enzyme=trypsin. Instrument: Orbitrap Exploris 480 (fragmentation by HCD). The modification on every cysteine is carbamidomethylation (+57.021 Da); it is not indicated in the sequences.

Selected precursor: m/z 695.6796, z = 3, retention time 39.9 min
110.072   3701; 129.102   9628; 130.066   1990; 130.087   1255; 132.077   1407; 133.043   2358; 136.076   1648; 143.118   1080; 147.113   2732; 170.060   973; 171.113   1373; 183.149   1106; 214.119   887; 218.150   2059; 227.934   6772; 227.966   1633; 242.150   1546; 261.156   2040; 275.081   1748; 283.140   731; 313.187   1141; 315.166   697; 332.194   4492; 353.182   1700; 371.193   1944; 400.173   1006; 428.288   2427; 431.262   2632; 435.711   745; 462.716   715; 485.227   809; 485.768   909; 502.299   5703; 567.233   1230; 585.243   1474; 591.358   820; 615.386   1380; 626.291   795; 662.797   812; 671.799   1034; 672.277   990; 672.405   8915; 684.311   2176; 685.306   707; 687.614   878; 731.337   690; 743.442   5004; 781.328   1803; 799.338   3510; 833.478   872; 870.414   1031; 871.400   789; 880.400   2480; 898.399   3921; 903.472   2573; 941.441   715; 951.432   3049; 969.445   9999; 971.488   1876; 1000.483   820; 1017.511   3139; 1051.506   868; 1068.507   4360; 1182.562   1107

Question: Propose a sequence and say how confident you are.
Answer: ENFGHVDVAVNCAGIAVANK [near certain]

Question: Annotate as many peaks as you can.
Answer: 147.113 y1 | 261.156 y2 | 332.194 y3 | 431.262 y4 | 502.299 y5 | 615.386 y6 | 672.405 y7 | 743.442 y8 | 903.472 y9 | 1017.511 y10 | 585.243 b5 | 684.311 b6 | 799.338 b7 | 400.173 b7²⁺ | 898.399 b8 | 969.445 b9 | 485.227 b9²⁺ | 1068.507 b10 | 1182.562 b11 | 671.799 b12²⁺ | 129.102 y1-H2O | 130.087 y1-NH3 | 315.166 y3-NH3 | 1000.483 y10-NH3 | 567.233 b5-H2O | 781.328 b7-H2O | 880.400 b8-H2O | 951.432 b9-H2O | 662.797 b12-H2O²⁺ | 870.414 a8 | 143.118 VA-CO internal | 171.113 VA internal | 214.119 VN internal | 242.150 AGI internal | 275.081 NC internal | 313.187 AGIA internal | 110.072 Imm-H | 133.043 Imm-C(cam)

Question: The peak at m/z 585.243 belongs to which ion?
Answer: The peak at m/z 585.243 is the ion b5, which here means the first 5 residues (ENFGH), charge 1+.

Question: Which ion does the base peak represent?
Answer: The ion observed at m/z 969.445 is b9. It represents the first 9 residues (ENFGHVDVA), charge 1+.

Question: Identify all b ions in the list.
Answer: b5, b6, b7, b8, b9, b10, b11 and b12.

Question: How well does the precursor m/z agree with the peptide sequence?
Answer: Theory gives m/z 695.6776; the error is then +2.9 ppm.